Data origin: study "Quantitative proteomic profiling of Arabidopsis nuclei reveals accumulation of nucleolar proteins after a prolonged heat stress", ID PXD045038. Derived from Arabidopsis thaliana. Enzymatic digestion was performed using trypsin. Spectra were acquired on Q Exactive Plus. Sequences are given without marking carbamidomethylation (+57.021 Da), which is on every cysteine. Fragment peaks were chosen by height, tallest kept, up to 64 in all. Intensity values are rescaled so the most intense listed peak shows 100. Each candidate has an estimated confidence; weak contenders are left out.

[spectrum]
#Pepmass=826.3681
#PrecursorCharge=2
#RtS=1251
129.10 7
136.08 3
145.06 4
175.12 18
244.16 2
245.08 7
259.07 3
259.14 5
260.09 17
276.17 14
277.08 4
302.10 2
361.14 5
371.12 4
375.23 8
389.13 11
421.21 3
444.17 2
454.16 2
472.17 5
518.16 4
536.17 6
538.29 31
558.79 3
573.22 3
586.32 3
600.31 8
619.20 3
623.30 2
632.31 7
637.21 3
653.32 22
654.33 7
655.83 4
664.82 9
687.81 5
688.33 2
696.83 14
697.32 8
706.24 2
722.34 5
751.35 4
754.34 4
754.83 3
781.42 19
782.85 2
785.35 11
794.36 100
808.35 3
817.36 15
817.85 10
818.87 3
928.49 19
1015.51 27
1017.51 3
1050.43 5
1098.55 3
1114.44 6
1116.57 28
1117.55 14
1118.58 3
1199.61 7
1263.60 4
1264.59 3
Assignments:
- 136.08: imm(Y)
- 145.06: b2
- 175.12: y1
- 245.08: int DE
- 259.07: int EM[+15.9949]-H2O
- 259.14: y2-NH3
- 260.09: b3
- 276.17: y2
- 277.08: int EM[+15.9949]
- 302.10: int GDE
- 361.14: a4
- 371.12: b4-H2O
- 375.23: y3
- 389.13: b4
- 472.17: b5-CH4SO
- 518.16: b5-H2O
- 536.17: b5
- 538.29: y4
- 558.79: y9 2+
- 573.22: b6-CH4SO
- 600.31: y10-CH4SO 2+
- 619.20: b6-H2O
- 623.30: y10-H2O 2+
- 632.31: y10 2+
- 637.21: b6
- 653.32: y5
- 664.82: y11-CH4SO 2+
- 687.81: y11-H2O 2+
- 688.33: y11-NH3 2+
- 696.83: y11 2+
- 706.24: b7-H2O
- 722.34: y12-CH4SO 2+
- 754.34: y12 2+
- 781.42: y6
- 782.85: y13 2+
- 794.36: prec-CH4SO 2+
- 817.36: prec-H2O 2+
- 817.85: prec-NH3 2+
- 928.49: y7
- 1015.51: y8
- 1050.43: b10-CH4SO
- 1098.55: y9-H2O
- 1114.44: b10
- 1116.57: y9
- 1199.61: y10-CH4SO
- 1263.60: y10
Possible peptides:
1. SGDEM[+15.9949]TSFKDYVTR (almost certain, 99%)
Modifications: oxidation on M5
Elemental formula: C69H106N18O27S
Error: +1.3 ppm
Intensity explained: 85%
Cleavages seen: 13 of 13
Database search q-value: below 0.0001
Order taken from the database: none